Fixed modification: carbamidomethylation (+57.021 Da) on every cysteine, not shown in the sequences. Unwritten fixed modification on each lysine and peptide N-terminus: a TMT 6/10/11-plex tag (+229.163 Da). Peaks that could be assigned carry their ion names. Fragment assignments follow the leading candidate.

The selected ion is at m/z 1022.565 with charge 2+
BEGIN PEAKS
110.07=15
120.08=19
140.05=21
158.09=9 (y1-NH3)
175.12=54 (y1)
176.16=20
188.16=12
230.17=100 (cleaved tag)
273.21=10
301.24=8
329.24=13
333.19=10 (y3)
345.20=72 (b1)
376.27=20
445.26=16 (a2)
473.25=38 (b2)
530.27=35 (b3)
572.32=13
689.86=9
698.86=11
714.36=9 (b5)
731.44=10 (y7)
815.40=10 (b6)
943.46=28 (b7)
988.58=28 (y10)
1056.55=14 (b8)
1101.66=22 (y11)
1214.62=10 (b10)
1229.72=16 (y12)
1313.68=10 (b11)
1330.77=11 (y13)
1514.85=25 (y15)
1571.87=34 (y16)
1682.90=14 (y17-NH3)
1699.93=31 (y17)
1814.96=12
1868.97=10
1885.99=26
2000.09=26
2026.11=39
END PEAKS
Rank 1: DQGPSTQLGTVTALLSAR
ID confidence: 0.99
Runners-up: none
PTMs: only the fixed ones; Elemental formula: C84[13C]4H151N24[15N]O30; Intensity explained: 68%; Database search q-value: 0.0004; Protein's organism: Nematostella vectensis; Observed mass: 2043.115 Da; Residues whose order the peaks leave open: P4-S5, G9-T10, T12-L15, S16-A17

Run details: The specimen is from Nematostella vectensis. Recorded for this sample: material: decellularized mesoglea (extracellular matrix). enzyme=trypsin. The measurements were made on Q Exactive.